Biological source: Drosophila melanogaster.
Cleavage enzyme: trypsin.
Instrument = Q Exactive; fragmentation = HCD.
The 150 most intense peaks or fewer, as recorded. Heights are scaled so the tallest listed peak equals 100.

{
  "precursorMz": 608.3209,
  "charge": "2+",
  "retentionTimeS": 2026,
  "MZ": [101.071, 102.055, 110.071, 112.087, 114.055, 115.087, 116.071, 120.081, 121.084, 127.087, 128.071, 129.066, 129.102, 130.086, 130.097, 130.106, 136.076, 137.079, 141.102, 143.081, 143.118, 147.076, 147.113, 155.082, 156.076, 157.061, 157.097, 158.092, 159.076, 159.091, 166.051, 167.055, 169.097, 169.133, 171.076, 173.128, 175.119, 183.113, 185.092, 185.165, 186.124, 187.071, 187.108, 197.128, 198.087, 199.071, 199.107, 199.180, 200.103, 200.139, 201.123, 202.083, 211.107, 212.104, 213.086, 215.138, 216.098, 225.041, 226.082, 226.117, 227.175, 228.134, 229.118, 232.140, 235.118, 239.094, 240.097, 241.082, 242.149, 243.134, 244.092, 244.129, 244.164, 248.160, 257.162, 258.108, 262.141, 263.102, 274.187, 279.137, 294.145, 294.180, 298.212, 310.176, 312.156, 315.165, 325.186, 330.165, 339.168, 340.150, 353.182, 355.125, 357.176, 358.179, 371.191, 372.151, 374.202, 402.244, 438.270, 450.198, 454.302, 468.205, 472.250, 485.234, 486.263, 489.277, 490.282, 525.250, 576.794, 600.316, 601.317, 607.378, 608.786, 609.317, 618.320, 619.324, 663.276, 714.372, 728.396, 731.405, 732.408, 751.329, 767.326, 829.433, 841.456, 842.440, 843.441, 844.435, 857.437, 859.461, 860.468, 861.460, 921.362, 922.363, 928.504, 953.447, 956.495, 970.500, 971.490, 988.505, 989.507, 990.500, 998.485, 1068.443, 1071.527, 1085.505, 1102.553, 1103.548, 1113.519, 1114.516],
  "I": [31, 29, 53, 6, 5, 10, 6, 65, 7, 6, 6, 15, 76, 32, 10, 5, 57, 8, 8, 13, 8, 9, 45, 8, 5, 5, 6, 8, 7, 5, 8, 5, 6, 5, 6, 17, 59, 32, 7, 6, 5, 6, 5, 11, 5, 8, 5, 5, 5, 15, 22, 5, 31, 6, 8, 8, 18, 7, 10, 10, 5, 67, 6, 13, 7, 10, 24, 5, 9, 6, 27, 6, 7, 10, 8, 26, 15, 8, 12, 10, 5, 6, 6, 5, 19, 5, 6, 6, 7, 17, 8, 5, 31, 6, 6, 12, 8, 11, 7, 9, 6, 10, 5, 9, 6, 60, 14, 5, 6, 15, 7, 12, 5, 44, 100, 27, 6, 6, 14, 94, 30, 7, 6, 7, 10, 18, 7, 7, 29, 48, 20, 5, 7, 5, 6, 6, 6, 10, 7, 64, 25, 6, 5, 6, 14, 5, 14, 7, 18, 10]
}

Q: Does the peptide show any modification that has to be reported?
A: None to report.

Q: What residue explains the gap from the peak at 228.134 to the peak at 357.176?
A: Gap of 129.042 observed, consistent with residue mass 129.043 for glutamate (E).

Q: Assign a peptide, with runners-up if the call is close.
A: {"LNEQIESQVR": "very strong, 99%"}

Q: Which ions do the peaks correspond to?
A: 618.320 y5 | 731.405 y6 | 228.134 b2 | 988.505 y8 | 489.277 y4 | 175.119 y1 | 859.461 y7 | 211.107 b2-NH3 | 101.071 immonium Q | 357.176 b3 | 732.408 y6 iso1 | 102.055 immonium E | 619.324 y5 iso1 | 989.507 y8 iso1 | 860.468 y7 iso1 | 312.156 internal IES-H2O | 842.440 y7-NH3 | 340.150 b3-NH3 | 200.139 a2 | 490.282 y4 iso1 | 1102.553 y9 | 372.151 internal NEQ | 274.187 y2 | 402.244 y3 | 841.456 y7-H2O | 468.205 b4-NH3 | 970.500 y8-H2O | 485.234 b4 | 158.092 y1-NH3 | 353.182 internal EQI-H2O | 257.162 y2-NH3 | 339.168 b3-H2O | 843.441 y7-NH3 iso1 | 1103.548 y9 iso1 | 371.191 internal EQI | 330.165 internal IES | 358.179 b3 iso1 | 714.372 y6-NH3 | 112.087 immonium R-NH3 | 472.250 y4-NH3 | 315.165 internal SQV